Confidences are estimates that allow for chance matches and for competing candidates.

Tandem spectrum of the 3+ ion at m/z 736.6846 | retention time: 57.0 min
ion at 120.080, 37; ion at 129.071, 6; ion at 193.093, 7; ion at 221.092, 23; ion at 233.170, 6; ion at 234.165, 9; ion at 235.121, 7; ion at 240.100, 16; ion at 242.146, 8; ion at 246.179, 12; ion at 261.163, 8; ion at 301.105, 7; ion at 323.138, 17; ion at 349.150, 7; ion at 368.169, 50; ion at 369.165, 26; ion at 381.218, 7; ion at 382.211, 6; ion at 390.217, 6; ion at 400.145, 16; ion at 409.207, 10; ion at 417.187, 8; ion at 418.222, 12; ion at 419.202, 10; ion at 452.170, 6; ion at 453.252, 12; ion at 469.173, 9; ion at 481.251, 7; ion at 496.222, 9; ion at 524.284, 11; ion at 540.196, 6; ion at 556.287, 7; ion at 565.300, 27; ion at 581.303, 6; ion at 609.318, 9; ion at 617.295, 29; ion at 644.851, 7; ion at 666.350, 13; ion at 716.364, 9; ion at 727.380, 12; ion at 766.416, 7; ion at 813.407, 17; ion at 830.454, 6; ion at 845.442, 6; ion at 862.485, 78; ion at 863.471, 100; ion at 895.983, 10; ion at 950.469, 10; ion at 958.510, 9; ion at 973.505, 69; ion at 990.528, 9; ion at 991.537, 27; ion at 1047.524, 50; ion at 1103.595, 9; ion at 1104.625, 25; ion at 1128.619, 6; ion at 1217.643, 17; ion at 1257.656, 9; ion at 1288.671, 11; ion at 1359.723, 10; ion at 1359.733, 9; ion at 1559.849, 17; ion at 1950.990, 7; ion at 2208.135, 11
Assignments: y(6) (666.350), y(7) +F (813.407), y(8) +H (950.469), y(9) +P (1047.524), y(11) +GL (1217.643), y(11)^2+ (609.318), y(12) +A (1288.671), y(12)^2+ (644.851), y(13) +A (1359.723), y(15) +SL (1559.849), b(2)-H2O (240.100), immonium F (120.080)
Sequence: EQC[+57.0215]C[+57.0215]ASLAAGLPHFSSGLFR
ID confidence: probable
Elemental formula: C95H146N28O29S2; Monoisotopic mass: 2207.0252 Da; Error: +3.1 ppm; Cleavages seen: 8 of 19; Protein match: Glycogen debranching enzyme (Agl, F8VPN4); Residues: 1078-1097; Neutral mass: 2207.032 Da; Residues whose order the peaks leave open: E1-A5, S6-L7, G10-L11, S15-R20

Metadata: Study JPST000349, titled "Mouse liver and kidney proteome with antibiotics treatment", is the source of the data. The sample originates from Mus musculus. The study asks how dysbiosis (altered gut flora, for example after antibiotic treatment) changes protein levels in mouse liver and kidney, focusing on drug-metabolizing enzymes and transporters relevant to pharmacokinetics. Enzymatic digestion was performed using trypsin. What were the spectra measured on? TripleTOF 5600.